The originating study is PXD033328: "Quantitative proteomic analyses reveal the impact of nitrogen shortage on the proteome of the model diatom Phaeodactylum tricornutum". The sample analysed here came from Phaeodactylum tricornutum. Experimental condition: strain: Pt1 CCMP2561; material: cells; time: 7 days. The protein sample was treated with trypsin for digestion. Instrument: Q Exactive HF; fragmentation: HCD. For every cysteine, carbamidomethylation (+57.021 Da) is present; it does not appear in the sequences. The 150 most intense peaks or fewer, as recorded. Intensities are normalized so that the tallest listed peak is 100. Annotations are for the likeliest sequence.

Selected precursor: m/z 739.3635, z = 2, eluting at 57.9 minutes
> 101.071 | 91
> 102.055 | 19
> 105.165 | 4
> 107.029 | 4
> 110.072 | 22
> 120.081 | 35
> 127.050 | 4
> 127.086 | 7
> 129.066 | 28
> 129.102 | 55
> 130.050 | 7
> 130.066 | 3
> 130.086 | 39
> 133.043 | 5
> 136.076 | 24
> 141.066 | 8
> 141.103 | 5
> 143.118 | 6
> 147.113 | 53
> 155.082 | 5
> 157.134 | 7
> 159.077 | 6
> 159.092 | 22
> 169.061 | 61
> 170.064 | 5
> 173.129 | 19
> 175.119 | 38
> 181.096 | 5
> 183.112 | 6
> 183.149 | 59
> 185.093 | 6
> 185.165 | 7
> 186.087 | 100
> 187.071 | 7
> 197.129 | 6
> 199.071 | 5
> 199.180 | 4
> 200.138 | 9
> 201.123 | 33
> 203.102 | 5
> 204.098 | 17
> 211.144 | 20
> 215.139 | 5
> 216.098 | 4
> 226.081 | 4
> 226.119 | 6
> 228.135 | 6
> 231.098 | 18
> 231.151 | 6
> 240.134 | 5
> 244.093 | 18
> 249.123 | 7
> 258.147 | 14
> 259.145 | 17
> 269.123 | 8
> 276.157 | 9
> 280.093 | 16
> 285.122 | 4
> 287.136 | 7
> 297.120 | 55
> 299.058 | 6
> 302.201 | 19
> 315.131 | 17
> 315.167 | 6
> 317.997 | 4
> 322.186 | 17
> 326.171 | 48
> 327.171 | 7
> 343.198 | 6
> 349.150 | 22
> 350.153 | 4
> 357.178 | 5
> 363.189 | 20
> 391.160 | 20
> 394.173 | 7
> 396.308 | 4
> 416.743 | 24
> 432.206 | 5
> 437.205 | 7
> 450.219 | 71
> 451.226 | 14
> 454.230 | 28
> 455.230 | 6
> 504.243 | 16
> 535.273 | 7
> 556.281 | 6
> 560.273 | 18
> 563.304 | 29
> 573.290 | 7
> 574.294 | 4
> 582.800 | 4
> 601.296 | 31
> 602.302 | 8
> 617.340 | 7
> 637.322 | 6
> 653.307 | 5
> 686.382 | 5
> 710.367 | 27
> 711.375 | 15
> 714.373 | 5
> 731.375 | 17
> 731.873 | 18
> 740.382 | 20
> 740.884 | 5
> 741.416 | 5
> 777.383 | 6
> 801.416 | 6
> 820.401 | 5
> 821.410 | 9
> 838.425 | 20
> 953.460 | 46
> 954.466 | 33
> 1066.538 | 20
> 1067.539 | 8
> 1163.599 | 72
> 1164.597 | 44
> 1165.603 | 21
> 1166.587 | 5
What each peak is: 101.071 (immonium Q), 102.055 (a1), 120.081 (immonium F), 129.102 (y1-H2O), 130.086 (y1-NH3), 147.113 (y1), 159.077 (a2), 169.061 (b2-H2O), 170.064 (b2-H2O M+1), 187.071 (b2), 258.147 (y2-H2O), 276.157 (y2), 287.136 (a3), 297.120 (b3-H2O), 315.131 (b3), 326.171 (internal-PLD), 327.171 (internal-PLD M+1), 357.178 (internal-LDQ), 363.189 (y3), 391.160 (internal-DQF), 394.173 (b4-H2O), 432.206 (y4-H2O), 450.219 (y4), 451.226 (y4 M+1), 454.230 (internal-QPLD), 455.230 (internal-QPLD M+1), 504.243 (internal-LDQF), 563.304 (y5), 573.290 (y10-H2O(2+)), 601.296 (internal-PLDQF), 602.302 (internal-PLDQF M+1), 637.322 (y11-H2O(2+)), 710.367 (y6), 711.375 (y6 M+1), 821.410 (y7-NH3), 838.425 (y7), 953.460 (y8), 954.466 (y8 M+1), 1066.538 (y9), 1067.539 (y9 M+1), 1163.599 (y10), 1164.597 (y10 M+1), 1165.603 (y10 M+2)
Proposed peptide: EGQPLDQFISSEK
Match confidence: 0.99
Mods: none
Elemental formula: C64H100N16O24
Calculated monoisotopic mass: 1476.7096 Da
Precursor error: +1.9 ppm
Share of listed intensity explained: 55%
Bonds covered: 11 of 12
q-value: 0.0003